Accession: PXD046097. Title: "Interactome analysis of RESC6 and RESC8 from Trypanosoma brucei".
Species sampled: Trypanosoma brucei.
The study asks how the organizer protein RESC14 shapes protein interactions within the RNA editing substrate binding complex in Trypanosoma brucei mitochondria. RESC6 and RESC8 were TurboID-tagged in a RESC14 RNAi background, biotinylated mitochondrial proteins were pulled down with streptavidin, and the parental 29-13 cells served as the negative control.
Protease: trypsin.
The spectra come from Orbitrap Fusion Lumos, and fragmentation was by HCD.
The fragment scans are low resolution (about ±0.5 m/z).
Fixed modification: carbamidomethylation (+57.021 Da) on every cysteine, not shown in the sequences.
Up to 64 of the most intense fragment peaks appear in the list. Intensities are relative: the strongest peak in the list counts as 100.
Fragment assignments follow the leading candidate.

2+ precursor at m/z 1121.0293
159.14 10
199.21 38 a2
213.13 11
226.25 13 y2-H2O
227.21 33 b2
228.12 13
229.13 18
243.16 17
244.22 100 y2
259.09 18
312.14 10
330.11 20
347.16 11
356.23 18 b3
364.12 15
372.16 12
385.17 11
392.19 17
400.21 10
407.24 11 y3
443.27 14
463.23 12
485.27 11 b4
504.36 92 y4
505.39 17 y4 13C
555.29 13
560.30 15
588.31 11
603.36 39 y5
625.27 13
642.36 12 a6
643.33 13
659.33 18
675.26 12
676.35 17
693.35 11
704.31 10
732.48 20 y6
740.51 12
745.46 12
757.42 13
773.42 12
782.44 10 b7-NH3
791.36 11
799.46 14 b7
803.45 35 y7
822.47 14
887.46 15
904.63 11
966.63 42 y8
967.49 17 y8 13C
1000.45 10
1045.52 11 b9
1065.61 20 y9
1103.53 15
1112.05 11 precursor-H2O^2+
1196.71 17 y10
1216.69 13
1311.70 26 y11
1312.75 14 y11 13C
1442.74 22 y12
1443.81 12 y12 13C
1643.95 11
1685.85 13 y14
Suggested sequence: LLEEANEMDMVYAEVPYPK
How sure: 99%
Alternative assignments: none close
Modifications: none | Formula: C100H153N21O33S2 | Calculated mass: 2240.0381 Da | Error: +2.6 ppm | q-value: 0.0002 | From protein: Uncharacterized protein (Tb04.2H8.690, Q583Y4) | Location: 381-399 | Organism: Trypanosoma brucei | Order not shown by the fragments: N6-E7, P18-K19